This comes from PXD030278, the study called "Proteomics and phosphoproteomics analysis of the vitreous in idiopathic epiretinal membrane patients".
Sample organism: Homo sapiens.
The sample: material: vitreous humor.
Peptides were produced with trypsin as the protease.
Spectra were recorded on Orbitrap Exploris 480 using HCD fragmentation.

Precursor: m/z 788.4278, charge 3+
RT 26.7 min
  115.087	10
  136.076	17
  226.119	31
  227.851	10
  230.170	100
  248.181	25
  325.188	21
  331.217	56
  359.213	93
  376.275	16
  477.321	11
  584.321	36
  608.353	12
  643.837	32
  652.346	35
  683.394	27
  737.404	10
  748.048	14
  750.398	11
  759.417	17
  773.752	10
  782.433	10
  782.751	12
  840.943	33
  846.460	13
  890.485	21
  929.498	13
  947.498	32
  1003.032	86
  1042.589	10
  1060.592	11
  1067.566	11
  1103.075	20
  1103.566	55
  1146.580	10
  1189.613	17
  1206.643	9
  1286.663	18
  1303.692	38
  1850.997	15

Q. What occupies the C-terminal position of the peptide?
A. Lysine, K.

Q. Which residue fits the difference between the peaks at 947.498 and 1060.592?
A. Measured gap 113.094 versus residue mass 113.084: a match to leucine or isoleucine (L/I).

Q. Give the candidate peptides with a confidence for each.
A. [+229.1629]-EPQVYTLPPSREEMTK[+229.1629]
Confidence: near certain, 99%

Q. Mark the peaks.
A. {"376.275": "y1", "477.321": "y2", "608.353": "y3", "737.404": "y4", "1206.643": "y8", "1303.692": "y9", "652.346": "y9(2+)", "759.417": "y11(2+)", "840.943": "y12(2+)", "890.485": "y13(2+)", "1003.032": "y15(2+)", "359.213": "b1", "584.321": "b3", "683.394": "b4", "846.460": "b5", "947.498": "b6", "1060.592": "b7", "1189.613": "y8-17", "1286.663": "y9-17", "643.837": "y9-17(2+)", "750.398": "y11-18(2+)", "929.498": "b6-18", "1042.589": "b7-18", "331.217": "a1", "782.433": "parent-18(3+)", "782.751": "parent-17(3+)", "226.119": "int PQ", "325.188": "int PQV", "136.076": "imm. Y", "230.170": "tag ion"}

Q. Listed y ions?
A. y1, y2, y3, y4, y8, y9, y11, y12, y13 and y15.